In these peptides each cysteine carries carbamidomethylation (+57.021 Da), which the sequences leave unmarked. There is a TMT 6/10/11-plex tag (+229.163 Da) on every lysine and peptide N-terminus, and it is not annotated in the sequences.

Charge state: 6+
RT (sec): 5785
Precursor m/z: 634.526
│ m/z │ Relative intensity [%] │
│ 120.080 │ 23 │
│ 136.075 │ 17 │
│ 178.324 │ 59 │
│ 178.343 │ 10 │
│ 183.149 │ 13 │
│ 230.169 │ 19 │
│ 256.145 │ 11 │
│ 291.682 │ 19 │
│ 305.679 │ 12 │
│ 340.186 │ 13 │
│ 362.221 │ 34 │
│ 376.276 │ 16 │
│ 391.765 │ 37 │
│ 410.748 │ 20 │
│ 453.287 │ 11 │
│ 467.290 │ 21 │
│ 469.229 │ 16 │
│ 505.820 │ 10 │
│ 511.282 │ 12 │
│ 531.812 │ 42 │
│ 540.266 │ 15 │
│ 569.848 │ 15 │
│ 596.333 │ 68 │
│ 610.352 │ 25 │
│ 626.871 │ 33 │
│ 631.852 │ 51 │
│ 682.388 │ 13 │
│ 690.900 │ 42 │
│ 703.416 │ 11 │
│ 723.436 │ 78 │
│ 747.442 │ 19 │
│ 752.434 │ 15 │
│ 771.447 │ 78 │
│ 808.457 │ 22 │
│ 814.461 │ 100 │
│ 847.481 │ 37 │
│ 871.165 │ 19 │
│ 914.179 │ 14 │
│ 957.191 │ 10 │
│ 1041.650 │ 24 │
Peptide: GHSVLPLEEAVEGFKEQIQNQLDHLKR - 99%
Protein: Zinc finger protein RFP (TRIM27, P14373)
Position in protein: 126-152
Residues the ladder does not order: G1-S3, K15-Q17, L22-D23, H24-R27
Interpreted peaks:
- 814.461: y(16)^3+
- 771.447: y(15)^3+
- 723.436: b(5)
- 596.333: b(9)^2+
- 631.852: b(10)^2+
- 531.812: b(8)^2+
- 690.900: y(9)^2+
- 391.765: y(4)^2+
- 847.481: y(17)^3+
- 362.221: b(5)^2+
- 626.871: y(8)^2+
- 610.352: b(4)
- 120.080: imm. F
- 467.290: b(7)^2+
- 410.748: b(6)^2+
- 230.169: cleaved tag
- 747.442: y(10)^2+
- 871.165: y(18)^3+
- 469.229: internal PLEE
- 569.848: y(7)^2+
- 540.266: internal PLEEA
- 752.434: y(14)^3+
- 914.179: y(19)^3+
- 682.388: y(9)-NH3^2+
- 340.186: internal PLE
- 511.282: b(3)
- 305.679: b(4)^2+
- 703.416: y(13)^3+
- 256.145: b(3)^2+
- 957.191: y(20)^3+
- 505.820: y(6)^2+

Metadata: Organism of origin: Homo sapiens. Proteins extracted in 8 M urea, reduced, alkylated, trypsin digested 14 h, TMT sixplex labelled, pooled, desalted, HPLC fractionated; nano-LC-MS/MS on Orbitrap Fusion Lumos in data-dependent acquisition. The sample: material: cultured cells. The proteins underwent trypsin digestion. Tandem mass spectra were obtained on Orbitrap Fusion Lumos by means of HCD fragmentation.